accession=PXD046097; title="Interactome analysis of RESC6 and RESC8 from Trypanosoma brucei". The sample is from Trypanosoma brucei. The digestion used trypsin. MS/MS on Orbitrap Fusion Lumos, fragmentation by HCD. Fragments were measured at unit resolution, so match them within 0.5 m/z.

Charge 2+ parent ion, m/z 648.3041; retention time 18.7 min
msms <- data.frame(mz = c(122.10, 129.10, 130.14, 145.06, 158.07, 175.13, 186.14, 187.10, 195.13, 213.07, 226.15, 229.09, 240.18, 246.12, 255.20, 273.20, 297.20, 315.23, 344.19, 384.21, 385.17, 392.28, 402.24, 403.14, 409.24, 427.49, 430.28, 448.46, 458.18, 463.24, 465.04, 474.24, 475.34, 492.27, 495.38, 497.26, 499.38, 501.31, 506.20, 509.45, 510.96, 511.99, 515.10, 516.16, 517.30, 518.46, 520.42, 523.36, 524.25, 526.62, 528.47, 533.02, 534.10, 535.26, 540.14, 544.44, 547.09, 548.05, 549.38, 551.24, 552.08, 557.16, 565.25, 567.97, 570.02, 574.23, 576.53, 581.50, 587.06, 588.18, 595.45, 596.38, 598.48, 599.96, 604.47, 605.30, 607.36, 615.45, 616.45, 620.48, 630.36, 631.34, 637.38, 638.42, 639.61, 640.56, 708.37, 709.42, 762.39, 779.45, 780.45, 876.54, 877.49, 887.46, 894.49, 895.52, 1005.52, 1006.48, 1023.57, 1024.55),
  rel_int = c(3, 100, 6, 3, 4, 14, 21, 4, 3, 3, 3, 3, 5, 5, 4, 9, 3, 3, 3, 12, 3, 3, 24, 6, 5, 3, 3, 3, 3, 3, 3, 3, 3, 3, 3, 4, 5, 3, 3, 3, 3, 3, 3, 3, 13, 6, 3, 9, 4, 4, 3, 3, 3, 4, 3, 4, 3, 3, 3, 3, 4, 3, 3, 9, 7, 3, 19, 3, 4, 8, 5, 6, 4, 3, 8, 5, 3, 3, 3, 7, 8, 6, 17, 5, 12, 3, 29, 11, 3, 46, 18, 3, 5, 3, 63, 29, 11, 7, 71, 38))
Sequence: SGKEDAANNYAR (confident)
Modifications: none; Molecular formula: C52H82N18O21; Error: +2.7 ppm; Intensity explained: 58%; Backbone bonds with an ion: 10 of 11; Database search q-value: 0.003; Protein match: Tubulin alpha chain (TB927.1.2340, Q4GYY5); Protein positions: 94-105; Organism: Trypanosoma brucei; Measured neutral mass: 1294.594 Da; Peptide ends: one end was not made by the enzyme; Order not shown by the fragments: S1-G2
Fragment ions: 145.06 = b2, 175.13 = y1, 246.12 = y2, 255.20 = b3-H2O, 273.20 = b3, 384.21 = b4-H2O, 392.28 = y3-NH3, 402.24 = b4, 403.14 = b4 isotope, 409.24 = y3, 499.38 = b5-H2O, 517.30 = b5, 523.36 = y4, 524.25 = y4 isotope, 576.53 = y10++, 588.18 = b6, 637.38 = y5, 638.42 = y5 isotope, 639.61 = parent-H2O++, 708.37 = y6, 709.42 = y6 isotope, 762.39 = y7-NH3, 779.45 = y7, 780.45 = y7 isotope, 876.54 = y8-H2O, 877.49 = y8-NH3, 887.46 = b9, 894.49 = y8, 895.52 = y8 isotope, 1005.52 = y9-H2O, 1023.57 = y9, 1024.55 = y9 isotope